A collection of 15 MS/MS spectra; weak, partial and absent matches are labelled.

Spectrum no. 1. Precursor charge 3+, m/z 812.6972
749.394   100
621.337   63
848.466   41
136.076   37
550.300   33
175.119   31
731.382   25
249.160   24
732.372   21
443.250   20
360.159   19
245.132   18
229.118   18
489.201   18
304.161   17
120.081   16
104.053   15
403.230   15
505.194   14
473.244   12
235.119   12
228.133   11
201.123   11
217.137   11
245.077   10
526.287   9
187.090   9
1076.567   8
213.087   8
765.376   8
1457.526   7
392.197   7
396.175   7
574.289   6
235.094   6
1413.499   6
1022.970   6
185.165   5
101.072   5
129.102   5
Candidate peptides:
  IYDPHTYEGMEDLVQAFVER and an aluminium ion in place of three protons (+23.958 Da), position not fixed by the fragments (confidence 40%)
  something else (confidence 60%)
What each peak is: y1 = 175.12; y2 = 304.16; y3 = 403.23; y4 = 550.30; y5 = 621.34; y6 = 749.39; y7 = 848.47; y9 = 1076.57; y17++ = 1022.97; y6-H2O = 731.38; y6-NH3 = 732.37; b12-H2O = 1457.53; a2 = 249.16; int. DL-CO = 201.12; int. DP = 213.09; int. VQ = 228.13; int. DL = 229.12; int. PH = 235.12; int. ED = 245.08; int. MEDL = 489.20; imm Q = 101.07; imm M = 104.05; imm F = 120.08; imm Y = 136.08

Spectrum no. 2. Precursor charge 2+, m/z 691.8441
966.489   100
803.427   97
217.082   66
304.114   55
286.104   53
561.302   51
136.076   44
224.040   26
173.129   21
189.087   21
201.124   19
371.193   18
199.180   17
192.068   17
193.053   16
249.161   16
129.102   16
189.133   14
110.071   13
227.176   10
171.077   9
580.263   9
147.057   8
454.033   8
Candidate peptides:
  TDSLYIEGVSER[+14.0157] (confidence 60%)
  TDSLYIEGVSE[+14.0157]R (confidence 25%)
Same sequence; the site is what is uncertain.
Protein's organism: Bacillus subtilis
What each peak is for the first candidate: y1 = 189.13; y5 = 561.30; y7 = 803.43; y8 = 966.49; b2 = 217.08; b3 = 304.11; b5 = 580.26; b3-H2O = 286.10; a2 = 189.09; int. SL-CO = 173.13; int. SL = 201.12; imm Y = 136.08

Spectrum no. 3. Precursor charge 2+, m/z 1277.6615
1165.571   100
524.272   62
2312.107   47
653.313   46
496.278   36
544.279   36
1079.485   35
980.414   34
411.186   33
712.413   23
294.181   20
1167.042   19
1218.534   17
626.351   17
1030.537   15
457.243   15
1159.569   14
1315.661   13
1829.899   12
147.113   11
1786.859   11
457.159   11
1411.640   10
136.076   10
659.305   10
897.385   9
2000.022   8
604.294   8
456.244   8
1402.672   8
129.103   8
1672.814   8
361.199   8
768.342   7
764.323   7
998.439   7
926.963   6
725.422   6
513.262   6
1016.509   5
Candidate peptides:
  VLDGAVAVLDAQSGVEPQTE[+14.0157]TVWR (confidence 30%)
  something else (confidence 70%)
What each peak is: y2 = 361.20; y8 = 1030.54; y9 = 1159.57; y11 = 1315.66; y12 = 1402.67; y16 = 1829.90; y18 = 2000.02; b5 = 456.24; b7 = 626.35; b8 = 725.42; y4-NH3 = 544.28

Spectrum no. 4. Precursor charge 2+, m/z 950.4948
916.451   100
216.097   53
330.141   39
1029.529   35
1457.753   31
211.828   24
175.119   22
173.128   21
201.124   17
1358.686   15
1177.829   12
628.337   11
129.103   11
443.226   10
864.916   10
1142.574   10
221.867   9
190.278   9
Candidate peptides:
  SQNIVTDLLPALD[-18.0106]SFER (confidence 20%)
  SQNIVTDLLPALDS[-18.0106]FER (confidence 10%)
  SQNIVTDLLPALDSFE[-18.0106]R (confidence 5%)
  something else (confidence 65%)
Same sequence; the site is what is uncertain.
What each peak is for the first candidate: y1 = 175.12; y8 = 916.45; y9 = 1029.53; y12 = 1358.69; y13 = 1457.75; b2 = 216.10; b3 = 330.14; b4 = 443.23; int. VT-CO = 173.13; int. VT = 201.12

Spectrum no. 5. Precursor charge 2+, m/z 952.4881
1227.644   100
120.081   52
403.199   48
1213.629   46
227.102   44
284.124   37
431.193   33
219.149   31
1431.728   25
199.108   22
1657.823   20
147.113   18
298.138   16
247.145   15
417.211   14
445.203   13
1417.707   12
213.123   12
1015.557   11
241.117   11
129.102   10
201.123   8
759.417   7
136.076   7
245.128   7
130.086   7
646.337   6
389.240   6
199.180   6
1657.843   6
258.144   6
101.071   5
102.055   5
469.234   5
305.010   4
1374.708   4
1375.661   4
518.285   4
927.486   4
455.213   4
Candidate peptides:
  VFPEGFPDE[+14.0157]LLQELEK (confidence 85%)
  something else (confidence 15%)
Chemical formula: C89H134N18O28 | Bonds covered: 10 of 15 | Protein's organism: Bacillus subtilis
What each peak is: y1 = 147.11; y3 = 389.24; y4 = 518.29; y5 = 646.34; y6 = 759.42; y8 = 1015.56; y10 = 1227.64; y11 = 1374.71; y12 = 1431.73; y14 = 1657.82; b2 = 247.15; y1-H2O = 129.10; y1-NH3 = 130.09; y2-H2O = 258.14; a2 = 219.15; int. PE-CO = 199.11; int. PE = 227.10; int. FP = 245.13; int. PEG = 284.12; int. FPEG = 431.19; imm Q = 101.07; imm E = 102.06; imm F = 120.08

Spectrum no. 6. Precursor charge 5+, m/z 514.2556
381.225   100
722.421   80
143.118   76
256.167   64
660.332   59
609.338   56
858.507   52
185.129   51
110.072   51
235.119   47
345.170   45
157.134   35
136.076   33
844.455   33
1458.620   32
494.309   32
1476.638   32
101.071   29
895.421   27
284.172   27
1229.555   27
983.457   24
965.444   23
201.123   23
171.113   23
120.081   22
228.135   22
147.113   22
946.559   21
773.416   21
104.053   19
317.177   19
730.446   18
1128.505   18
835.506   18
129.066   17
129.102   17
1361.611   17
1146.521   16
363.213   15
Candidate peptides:
  RGMMT[-18.0106]TVHSYTNDQQILDLPHK (confidence 30%)
  RGMMTT[-18.0106]VHSYTNDQQILDLPHK (confidence 30%)
  RGMMTTVHS[-18.0106]YTNDQQILDLPHK (confidence 25%)
  something else (confidence 15%)
Same sequence; the site is what is uncertain.
Protein's organism: Bacillus subtilis
What each peak is for the first candidate: y1 = 147.11; y2 = 284.17; y3 = 381.23; y4 = 494.31; y5 = 609.34; y6 = 722.42; y7 = 835.51; b3 = 345.17; b9 = 983.46; b10 = 1146.52; b12 = 1361.61; b13 = 1476.64; y1-H2O = 129.10; y3-H2O = 363.21; b9-H2O = 965.44; b10-H2O = 1128.51; b11-H2O = 1229.56; b13-H2O = 1458.62; a3 = 317.18; int. TV = 201.12; int. PH = 235.12; imm Q = 101.07; imm M = 104.05; imm H = 110.07; imm Y = 136.08

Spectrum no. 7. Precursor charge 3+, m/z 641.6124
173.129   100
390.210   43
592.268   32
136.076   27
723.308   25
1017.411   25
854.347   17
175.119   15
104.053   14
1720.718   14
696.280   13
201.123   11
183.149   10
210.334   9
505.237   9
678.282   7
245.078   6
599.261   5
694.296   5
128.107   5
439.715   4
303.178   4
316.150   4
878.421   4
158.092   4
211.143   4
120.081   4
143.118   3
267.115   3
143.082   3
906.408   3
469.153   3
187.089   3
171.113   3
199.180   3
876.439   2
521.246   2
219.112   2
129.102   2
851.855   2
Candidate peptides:
  SLDELNPIYMMSDSGAR, carrying an aluminium ion in place of three protons (+23.958 Da) at an undetermined site (confidence 90%)
Protein's organism: Bacillus subtilis
What each peak is: y1 = 175.12; y3 = 303.18; y4 = 390.21; y5 = 505.24; y6 = 592.27; y7 = 723.31; y8 = 854.35; y9 = 1017.41; b2 = 201.12; b3 = 316.15; b4 = 469.15; b6 = 696.28; b8 = 906.41; y1-NH3 = 158.09; a2 = 173.13; a8 = 878.42; int. PI-CO = 183.15; int. PI = 211.14; imm M = 104.05; imm Y = 136.08

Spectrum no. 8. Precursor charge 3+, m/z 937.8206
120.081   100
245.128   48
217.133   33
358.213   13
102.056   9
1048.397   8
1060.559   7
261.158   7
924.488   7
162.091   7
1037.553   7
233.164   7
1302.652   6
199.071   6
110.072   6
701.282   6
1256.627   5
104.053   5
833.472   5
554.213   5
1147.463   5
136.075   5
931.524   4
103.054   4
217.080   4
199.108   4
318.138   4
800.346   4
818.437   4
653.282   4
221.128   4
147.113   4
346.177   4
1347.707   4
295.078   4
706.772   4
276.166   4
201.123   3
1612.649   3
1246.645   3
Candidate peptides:
  IFNTYGPTEATVAVTSVEITNDVISR[+14.0157] (confidence 25%)
  IFNTYGPTEATVAVTSVEITND[+14.0157]VISR (confidence 10%)
  something else (confidence 65%)
Same sequence; the site is what is uncertain.
What each peak is for the first candidate: y2 = 276.17; y7 = 818.44; y8 = 931.52; y9 = 1060.56; y11 = 1246.65; y12 = 1347.71; b2 = 261.16; a2 = 233.16; imm E = 102.06; imm F = 120.08; imm Y = 136.08

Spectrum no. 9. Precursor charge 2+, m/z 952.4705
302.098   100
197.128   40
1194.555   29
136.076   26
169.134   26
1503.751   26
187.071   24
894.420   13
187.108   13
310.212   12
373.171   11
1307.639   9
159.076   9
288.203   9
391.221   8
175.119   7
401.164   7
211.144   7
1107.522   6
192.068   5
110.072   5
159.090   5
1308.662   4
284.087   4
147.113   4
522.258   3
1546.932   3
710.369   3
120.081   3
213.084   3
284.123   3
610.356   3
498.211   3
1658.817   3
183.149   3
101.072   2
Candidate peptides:
  DADVPVISNVSADVMTE[+14.0157]K (confidence 85%)
  something else (confidence 15%)
Chemical formula: C80H134N20O31S | Bonds covered: 11 of 17 | Protein's organism: Bacillus subtilis
What each peak is: y1 = 147.11; y3 = 391.22; y4 = 522.26; y8 = 894.42; y10 = 1107.52; y11 = 1194.56; y12 = 1307.64; y14 = 1503.75; b2 = 187.07; b3 = 302.10; b4 = 401.16; b5 = 498.21; b7 = 710.37; b3-H2O = 284.09; a2 = 159.08; a4 = 373.17; int. VP-CO = 169.13; int. VS = 187.11; int. VP = 197.13; int. PVI = 310.21; int. PVISNV = 610.36

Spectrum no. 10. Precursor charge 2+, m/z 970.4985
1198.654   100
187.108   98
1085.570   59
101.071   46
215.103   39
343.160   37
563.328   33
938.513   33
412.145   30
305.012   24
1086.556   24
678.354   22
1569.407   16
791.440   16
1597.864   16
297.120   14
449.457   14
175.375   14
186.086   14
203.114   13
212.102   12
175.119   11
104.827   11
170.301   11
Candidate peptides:
  DVQGQDVLFFID[+14.0157]NIFR (confidence 55%)
  DVQGQDVLFFIDNIFR[+14.0157] (confidence 10%)
  something else (confidence 35%)
Same sequence; the site is what is uncertain.
What each peak is for the first candidate: y1 = 175.12; y5 = 678.35; y6 = 791.44; y7 = 938.51; y8 = 1085.57; y9 = 1198.65; y13 = 1597.86; b2 = 215.10; b3 = 343.16; a2 = 187.11; int. QG = 186.09; imm Q = 101.07

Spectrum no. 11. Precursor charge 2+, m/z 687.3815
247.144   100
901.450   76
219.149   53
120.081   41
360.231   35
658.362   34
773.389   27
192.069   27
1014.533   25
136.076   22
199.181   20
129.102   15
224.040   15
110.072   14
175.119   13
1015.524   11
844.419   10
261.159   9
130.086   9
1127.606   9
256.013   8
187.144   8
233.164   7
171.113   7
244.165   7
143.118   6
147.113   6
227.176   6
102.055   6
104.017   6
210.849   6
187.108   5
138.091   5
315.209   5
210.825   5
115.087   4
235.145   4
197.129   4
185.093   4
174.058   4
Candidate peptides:
  VFLIGAN[+0.9840]GQIGQR (confidence 99%)
Chemical formula: C61H100N18O18 | Bonds covered: 7 of 12 | Protein's organism: Bacillus subtilis
What each peak is: y1 = 175.12; y6 = 658.36; y7 = 773.39; y8 = 844.42; y9 = 901.45; y10 = 1014.53; y11 = 1127.61; b2 = 247.14; b3 = 360.23; a2 = 219.15; int. IG-CO = 143.12; int. IG = 171.11; int. LI-CO = 199.18; int. LI = 227.18; int. FL-CO = 233.16; int. FL = 261.16; imm F = 120.08

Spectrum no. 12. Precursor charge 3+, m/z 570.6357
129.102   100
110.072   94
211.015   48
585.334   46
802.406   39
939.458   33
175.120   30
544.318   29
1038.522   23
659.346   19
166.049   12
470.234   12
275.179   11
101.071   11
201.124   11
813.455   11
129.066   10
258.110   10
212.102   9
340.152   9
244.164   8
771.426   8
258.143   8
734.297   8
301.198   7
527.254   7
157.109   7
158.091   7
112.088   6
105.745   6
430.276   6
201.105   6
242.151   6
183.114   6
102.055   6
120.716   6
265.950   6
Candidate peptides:
  KTNQTVVHE[+14.0157]DNAAIR (confidence 90%)
Chemical formula: C71H120N24O25 | Bonds covered: 7 of 14 | Protein's organism: Bacillus subtilis
What each peak is: y1 = 175.12; y4 = 430.28; y5 = 544.32; y6 = 659.35; y7 = 802.41; y8 = 939.46; y8++ = 470.23; y9 = 1038.52; b7 = 771.43; y1-H2O = 157.11; y1-NH3 = 158.09; int. TV-H2O = 183.11; int. TV = 201.12; imm Q = 101.07; imm H = 110.07; imm R-NH3 = 112.09

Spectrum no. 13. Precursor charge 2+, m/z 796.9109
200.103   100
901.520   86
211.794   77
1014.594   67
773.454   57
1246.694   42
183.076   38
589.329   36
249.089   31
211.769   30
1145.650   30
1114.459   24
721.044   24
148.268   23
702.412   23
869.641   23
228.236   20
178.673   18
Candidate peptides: no peptide assigned

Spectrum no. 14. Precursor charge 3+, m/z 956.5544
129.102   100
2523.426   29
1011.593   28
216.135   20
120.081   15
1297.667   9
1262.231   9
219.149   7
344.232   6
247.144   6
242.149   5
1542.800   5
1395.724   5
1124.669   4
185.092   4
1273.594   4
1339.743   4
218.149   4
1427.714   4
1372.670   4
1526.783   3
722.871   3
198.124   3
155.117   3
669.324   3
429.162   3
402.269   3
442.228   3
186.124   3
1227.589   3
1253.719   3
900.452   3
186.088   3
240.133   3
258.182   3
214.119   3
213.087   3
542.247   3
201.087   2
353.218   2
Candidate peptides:
  SKKPAALIILDGFGLRNETVGNAVALAK via the M+1 peak (confidence 60%)
  something else (confidence 40%)
What each peak is: y2 = 218.15; y4 = 402.27; y25 = 2523.43; y25++ = 1262.23; b2 = 216.14; b3 = 344.23; y1-H2O = 129.10; y25-NH3++ = 1253.72; b2-H2O = 198.12; int. PAA = 240.13; int. AVA = 242.15; int. PAAL = 353.22; imm F = 120.08

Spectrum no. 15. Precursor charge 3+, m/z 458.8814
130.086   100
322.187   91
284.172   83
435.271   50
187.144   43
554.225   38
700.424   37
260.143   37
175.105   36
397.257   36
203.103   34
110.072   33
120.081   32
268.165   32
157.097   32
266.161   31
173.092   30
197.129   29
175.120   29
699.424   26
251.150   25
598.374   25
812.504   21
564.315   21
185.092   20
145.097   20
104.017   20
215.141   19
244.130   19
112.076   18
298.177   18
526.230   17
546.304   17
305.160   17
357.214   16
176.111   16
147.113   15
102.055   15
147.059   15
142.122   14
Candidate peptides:
  LC[+71.0371]LEEQEIFR plus an aluminium ion in place of three protons (+23.958 Da), site not determined (confidence 40%)
  something else (confidence 60%)
What each peak is: y1 = 175.12; y2 = 322.19; y3 = 435.27; y4 = 564.32; b4 = 554.23; y2-NH3 = 305.16; y4-H2O = 546.30; a2 = 260.14; a4 = 526.23; imm E = 102.06; imm F = 120.08

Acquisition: The analysed material came from Bacillus subtilis subsp. subtilis str. 168. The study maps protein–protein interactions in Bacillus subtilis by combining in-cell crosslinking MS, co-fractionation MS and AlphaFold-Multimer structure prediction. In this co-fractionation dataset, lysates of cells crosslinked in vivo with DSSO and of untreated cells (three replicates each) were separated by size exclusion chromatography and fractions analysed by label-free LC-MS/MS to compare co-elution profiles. Proteolytic enzyme: trypsin. Instrument for these spectra: Q Exactive.